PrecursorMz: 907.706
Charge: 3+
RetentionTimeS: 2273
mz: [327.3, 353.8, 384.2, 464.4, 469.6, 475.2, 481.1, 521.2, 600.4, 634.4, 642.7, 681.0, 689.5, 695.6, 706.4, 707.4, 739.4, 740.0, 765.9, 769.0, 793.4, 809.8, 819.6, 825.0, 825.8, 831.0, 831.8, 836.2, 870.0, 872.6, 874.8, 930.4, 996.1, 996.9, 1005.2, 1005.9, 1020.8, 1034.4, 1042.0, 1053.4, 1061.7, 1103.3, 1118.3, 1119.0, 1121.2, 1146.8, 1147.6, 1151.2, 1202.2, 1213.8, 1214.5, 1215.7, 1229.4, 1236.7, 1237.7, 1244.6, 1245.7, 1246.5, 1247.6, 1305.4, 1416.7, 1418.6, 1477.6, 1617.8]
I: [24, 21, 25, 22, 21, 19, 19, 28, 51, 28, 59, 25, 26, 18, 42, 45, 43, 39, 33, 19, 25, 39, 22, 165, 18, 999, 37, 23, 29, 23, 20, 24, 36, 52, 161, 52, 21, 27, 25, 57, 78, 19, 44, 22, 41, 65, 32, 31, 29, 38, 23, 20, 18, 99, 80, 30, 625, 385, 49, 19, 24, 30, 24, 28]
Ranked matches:
1. AC[Carbamidomethyl]PTGLLC[Carbamidomethyl]C[Carbamidomethyl]SASC[Carbamidomethyl]GNVC[Carbamidomethyl]M[Oxidation]PPKGHGN | probable
Theoretical neutral mass: 2720.1056 Da
Source protein: WAP domain-containing protein (WFDC10AL, A0A8D0J2P9)
Position in protein: 64-88
Protein's organism: Sus scrofa
Stretches of unproven order: A1-C2, P3-L6, C8-A11, S12-M18, P19-K21, H23-N25
Labelled peaks:
* 327.3 = y_3
* 384.2 = y_4
* 706.4 = y_7
* 353.8 = y_7++
* 765.9 = y_14++
* 1005.2 = y_18++
* 1061.7 = y_19++
* 1245.7 = y_23++
* 831.0 = y_23+++
* 600.4 = b_6
* 1236.7 = y_23-H2O++
* 1477.6 = b_14-H2O
* 825.0 = y_23-H2O+++ or y_23-NH3+++

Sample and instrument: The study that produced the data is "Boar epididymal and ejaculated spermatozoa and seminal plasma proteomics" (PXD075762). Taxon: Sus scrofa domesticus. Conditions of this sample: strain: Pietrain; material: epididymal spermatozoa; health: mature fertile; fraction: gel band 19; extract: SDS extraction, SDS-PAGE in-gel tryptic digest. The sample was digested using trypsin. Measured on LTQ Orbitrap Velos (CID). MS2 resolution: low (0.5 m/z tolerance).